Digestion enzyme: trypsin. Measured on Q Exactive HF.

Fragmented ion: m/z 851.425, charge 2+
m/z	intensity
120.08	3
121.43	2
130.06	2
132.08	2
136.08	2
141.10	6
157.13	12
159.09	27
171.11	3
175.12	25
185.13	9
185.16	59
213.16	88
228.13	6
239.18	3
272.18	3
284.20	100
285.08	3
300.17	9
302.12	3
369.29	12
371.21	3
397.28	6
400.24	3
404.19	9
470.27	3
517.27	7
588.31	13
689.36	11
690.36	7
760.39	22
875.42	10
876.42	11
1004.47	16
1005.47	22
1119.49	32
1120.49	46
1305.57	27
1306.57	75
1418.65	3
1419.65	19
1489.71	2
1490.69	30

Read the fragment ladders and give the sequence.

The precursor m/z of 851.425 at charge 2+ translates to a neutral mass of 1700.835 Da.

Beginning at water plus a proton (19.018), read the y ions from the C-terminus:
y1 175.12: +156.10 = R
y3 404.19: +229.07 = a gap, perhaps D + N
y4 517.27: +113.08 = L/I
y5 588.31: +71.04 = A
y6 689.36: +101.05 = T
y7 760.39: +71.03 = A
y8 875.42: +115.03 = D
y9 1004.47: +129.05 = E
y10 1119.49: +115.02 = D
y11 1305.57: +186.08 = W
y12 1418.65: +113.08 = L/I
From the last y ion up to MH+: 283.19 = residues left unassigned

The b ions, taken from the N-terminus, build up from a proton (1.007):
b2 213.16: +212.15 = a gap, perhaps L/I + V
b3 284.20: +71.04 = A
b4 397.28: +113.08 = L/I

That gives {212.15}ALWDEDATAL{229.07}R; these steps do not settle the rest. Leu and Ile weigh the same, so both are written L.

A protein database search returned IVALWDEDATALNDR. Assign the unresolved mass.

- IV: calculated 212.152, observed 212.15
- ND: calculated 229.070, observed 229.07
Its calculated mass is 1700.837 Da, and the precursor gives 1700.835.

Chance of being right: 0.99
Assignments: 157.13 internal AL-CO, 159.09 imm. W, 171.11 internal VA, 175.12 y1, 185.13 internal AL, 185.16 a2, 213.16 b2, 228.13 internal LN, 272.18 internal LW-CO, 284.20 b3, 300.17 internal LW, 302.12 internal WD, 369.29 a4, 371.21 internal ALW, 397.28 b4, 404.19 y3, 470.27 internal VALW, 517.27 y4, 588.31 y5, 689.36 y6, 760.39 y7, 875.42 y8, 1004.47 y9, 1119.49 y10, 1305.57 y11, 1418.65 y12